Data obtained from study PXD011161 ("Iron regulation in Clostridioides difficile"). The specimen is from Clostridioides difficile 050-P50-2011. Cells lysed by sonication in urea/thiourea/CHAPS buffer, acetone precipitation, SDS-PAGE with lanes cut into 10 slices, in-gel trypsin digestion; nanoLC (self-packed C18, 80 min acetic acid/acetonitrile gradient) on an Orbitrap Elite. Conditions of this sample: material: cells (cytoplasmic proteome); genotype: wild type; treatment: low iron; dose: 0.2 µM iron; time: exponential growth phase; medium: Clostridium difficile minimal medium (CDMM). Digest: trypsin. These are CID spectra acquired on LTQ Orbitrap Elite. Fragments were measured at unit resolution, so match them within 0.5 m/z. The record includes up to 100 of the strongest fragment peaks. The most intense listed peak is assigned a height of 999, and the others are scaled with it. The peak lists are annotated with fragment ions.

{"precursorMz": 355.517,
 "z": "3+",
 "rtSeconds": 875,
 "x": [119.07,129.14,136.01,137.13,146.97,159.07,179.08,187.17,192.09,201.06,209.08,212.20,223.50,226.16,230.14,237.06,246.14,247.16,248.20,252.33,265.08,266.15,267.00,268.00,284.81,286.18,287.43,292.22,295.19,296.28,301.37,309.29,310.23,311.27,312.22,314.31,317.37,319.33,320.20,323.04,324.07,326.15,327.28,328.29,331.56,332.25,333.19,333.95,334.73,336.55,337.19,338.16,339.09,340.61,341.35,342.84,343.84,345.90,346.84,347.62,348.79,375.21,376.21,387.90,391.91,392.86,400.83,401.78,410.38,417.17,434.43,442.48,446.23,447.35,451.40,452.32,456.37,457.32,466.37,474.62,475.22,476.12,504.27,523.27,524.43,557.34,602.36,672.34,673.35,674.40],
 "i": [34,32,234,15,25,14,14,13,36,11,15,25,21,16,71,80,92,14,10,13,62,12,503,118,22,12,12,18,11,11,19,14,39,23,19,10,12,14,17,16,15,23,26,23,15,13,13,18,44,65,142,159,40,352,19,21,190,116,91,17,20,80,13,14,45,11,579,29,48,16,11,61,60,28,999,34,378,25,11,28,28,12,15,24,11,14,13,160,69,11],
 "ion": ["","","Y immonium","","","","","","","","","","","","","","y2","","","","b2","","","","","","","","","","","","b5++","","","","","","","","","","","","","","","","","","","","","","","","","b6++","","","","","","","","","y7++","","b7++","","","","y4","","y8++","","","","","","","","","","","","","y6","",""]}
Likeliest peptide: YTKPEAEAR, probability 0.99
Modifications: none | Molecular formula: C46H73N13O16 | Matched intensity: 40% | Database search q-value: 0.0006 | Order not shown by the fragments: P4-E5, A8-R9